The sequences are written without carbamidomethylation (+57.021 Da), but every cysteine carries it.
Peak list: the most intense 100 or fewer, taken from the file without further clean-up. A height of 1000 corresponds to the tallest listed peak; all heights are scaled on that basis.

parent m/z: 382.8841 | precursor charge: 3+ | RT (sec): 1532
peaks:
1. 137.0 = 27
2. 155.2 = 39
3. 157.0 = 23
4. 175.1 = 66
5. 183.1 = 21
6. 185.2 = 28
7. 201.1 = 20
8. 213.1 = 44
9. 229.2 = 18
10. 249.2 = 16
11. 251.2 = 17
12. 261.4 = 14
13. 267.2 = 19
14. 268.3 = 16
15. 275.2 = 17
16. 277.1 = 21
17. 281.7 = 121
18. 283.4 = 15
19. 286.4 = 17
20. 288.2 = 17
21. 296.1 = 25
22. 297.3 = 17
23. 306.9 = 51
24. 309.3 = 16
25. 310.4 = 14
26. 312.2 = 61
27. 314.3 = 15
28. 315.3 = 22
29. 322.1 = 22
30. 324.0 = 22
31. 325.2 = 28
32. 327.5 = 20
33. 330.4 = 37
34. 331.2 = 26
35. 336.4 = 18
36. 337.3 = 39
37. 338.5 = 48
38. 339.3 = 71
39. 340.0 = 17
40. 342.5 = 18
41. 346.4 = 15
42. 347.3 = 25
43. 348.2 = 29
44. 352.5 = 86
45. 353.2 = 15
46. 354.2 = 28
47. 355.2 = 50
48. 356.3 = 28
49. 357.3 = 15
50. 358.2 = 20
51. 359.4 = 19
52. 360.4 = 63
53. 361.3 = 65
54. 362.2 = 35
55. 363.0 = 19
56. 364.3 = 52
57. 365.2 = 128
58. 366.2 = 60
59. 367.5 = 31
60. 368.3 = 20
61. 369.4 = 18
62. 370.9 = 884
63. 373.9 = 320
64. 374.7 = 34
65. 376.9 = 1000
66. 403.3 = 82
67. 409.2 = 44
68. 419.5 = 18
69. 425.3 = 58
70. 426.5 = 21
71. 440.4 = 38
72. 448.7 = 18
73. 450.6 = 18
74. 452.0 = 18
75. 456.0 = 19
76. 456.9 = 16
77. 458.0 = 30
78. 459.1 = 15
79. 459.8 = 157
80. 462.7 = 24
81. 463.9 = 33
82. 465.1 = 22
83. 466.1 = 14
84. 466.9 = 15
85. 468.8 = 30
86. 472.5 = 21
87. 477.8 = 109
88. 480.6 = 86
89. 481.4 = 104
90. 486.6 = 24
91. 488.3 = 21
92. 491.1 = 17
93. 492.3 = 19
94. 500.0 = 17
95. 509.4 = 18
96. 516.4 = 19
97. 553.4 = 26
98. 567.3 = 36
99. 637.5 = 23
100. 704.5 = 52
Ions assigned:
175.1  y1 +R
312.2  y2 +H
425.3  y3 +L
281.7  y4^2 +H
403.3  y6^2 +KD
459.8  y7^2 +L
477.8  b8-18^2
376.9  parent-18^3
426.5  y3+i
Best hit: EVLKDHLHR - 0.99
Elemental formula: C50H83N17O14
Calculated mass: 1145.6305 Da
Share of listed intensity explained: 30%
Cleavages seen: 6 of 8
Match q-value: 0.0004
Protein's organism: Staphylococcus aureus
Neutral mass: 1145.630 Da

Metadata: The biological source of the sample is Staphylococcus aureus subsp. aureus str. Newman. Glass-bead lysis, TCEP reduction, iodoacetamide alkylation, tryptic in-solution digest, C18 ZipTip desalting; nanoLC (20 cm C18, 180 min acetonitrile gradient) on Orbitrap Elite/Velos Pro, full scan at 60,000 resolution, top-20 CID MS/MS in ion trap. The protein sample was treated with trypsin for digestion. The fragmentation method was CID. Fragments were measured at unit resolution, so match them within 0.5 m/z.